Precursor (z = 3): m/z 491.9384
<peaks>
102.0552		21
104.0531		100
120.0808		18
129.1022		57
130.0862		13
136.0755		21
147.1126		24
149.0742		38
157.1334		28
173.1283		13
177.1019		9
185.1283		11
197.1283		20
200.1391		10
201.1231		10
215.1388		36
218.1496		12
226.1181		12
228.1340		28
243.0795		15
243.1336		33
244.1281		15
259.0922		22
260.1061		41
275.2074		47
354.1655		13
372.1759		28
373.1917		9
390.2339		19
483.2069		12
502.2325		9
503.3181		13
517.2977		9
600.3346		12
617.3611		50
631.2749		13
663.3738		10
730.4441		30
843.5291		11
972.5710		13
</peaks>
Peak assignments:
m/z 102.0552: Imm-E
m/z 104.0531: Imm-M
m/z 129.1022: y1-H2O+
m/z 130.0862: y1-NH3+
m/z 147.1126: y1+
m/z 200.1391: internal IN-CO
m/z 215.1388: internal LE-CO
m/z 228.1340: internal IN
m/z 243.0795: b2-NH3+
m/z 243.1336: internal LE
m/z 244.1281: internal DK
m/z 259.0922: internal EE
m/z 260.1061: b2+
m/z 275.2074: y2+
m/z 354.1655: internal LEE-H2O
m/z 372.1759: internal LEE
m/z 373.1917: b3+
m/z 390.2339: y3+
m/z 502.2325: b4+
m/z 503.3181: y4+
m/z 600.3346: y5-NH3+
m/z 617.3611: y5+
m/z 631.2749: b5+
m/z 663.3738: y11-NH3++
m/z 730.4441: y6+
m/z 843.5291: y7+
m/z 972.5710: y8+
Proposed peptides:
#1 MQLEEIINLDKK (very strong)
Chemical formula: C64H112N16O21S | Precursor error: +1.7 ppm | Bonds covered: 10 of 11 | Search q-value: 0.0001 | Observed mass: 1472.793 Da | Residues whose order the peaks leave open: M1-Q2

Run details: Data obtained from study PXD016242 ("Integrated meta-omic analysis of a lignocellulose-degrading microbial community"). Peptides were produced with trypsin as the protease. Acquisition details: instrument Q Exactive, fragmentation HCD.